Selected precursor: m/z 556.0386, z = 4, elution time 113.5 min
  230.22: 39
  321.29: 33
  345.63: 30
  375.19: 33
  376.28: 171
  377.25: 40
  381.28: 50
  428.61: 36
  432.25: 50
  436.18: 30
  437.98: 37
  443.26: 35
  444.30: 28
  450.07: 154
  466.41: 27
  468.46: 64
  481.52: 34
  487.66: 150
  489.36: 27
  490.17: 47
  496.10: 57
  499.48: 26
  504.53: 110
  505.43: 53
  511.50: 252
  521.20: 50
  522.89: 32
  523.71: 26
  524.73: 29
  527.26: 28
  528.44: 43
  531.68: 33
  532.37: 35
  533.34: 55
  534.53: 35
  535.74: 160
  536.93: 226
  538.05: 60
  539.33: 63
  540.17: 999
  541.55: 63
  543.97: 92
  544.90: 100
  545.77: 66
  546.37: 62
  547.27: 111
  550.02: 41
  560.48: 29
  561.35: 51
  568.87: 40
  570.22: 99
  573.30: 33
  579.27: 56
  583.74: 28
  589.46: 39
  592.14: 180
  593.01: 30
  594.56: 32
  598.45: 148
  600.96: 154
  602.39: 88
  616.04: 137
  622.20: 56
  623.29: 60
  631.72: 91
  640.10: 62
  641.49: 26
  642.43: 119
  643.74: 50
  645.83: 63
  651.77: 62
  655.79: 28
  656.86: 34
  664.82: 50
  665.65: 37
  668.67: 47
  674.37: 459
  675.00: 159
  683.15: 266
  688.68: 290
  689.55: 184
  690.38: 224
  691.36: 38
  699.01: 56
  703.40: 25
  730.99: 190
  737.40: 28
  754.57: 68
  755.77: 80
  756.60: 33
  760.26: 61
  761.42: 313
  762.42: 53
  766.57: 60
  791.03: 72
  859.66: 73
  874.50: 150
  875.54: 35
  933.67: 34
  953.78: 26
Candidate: (tmt)-AMEEALFQHFM(ox)HQK(tmt)
Assignment confidence: firm
Other possibilities: none
Monoisotopic mass: 2220.1226 Da
Mass error: +1.2 ppm
Intensity explained: 33%
Backbone bonds with an ion: 9 of 13
Organism: Homo sapiens
Explained peaks: y(1) +K(tmt) at 376.28 | y(3) +HQ at 641.49 | y(6)^2 +HFM(ox) at 536.93 | y(7)^2 +Q at 600.96 | y(8)^2 +F at 674.37 | y(8)^3 at 450.07 | y(9)^2 +L at 730.99 | y(9)^3 at 487.66 | b(2) +(tmt)-AM at 432.25 | b(3) +E at 561.35 | b(4) +E at 690.38 | b(5) +A at 761.42 | b(6) +L at 874.50 | b(13)^3 at 616.04 | a(3) at 533.34 | b(7)^2 or y(10)^3 at 511.50 | y(1)+i at 377.25 | b(4)+i at 691.36 | b(5)+i at 762.42 | b(6)+i at 875.54

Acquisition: Sample: Homo sapiens. Conditions of this sample: run type: fraction series; strain: Jurkat; material: cells; health: T-cell acute lymphoblastic leukemia cell line; time: 4 hours; tmt channels: vehicle (DMSO) x3, ALV1 1 µM, ALV2 1 µM; fraction: 16. Peptides were produced with trypsin as the protease. Spectra from Orbitrap Fusion Lumos, fragmentation method CID. The fragment scans are low resolution (about ±0.5 m/z).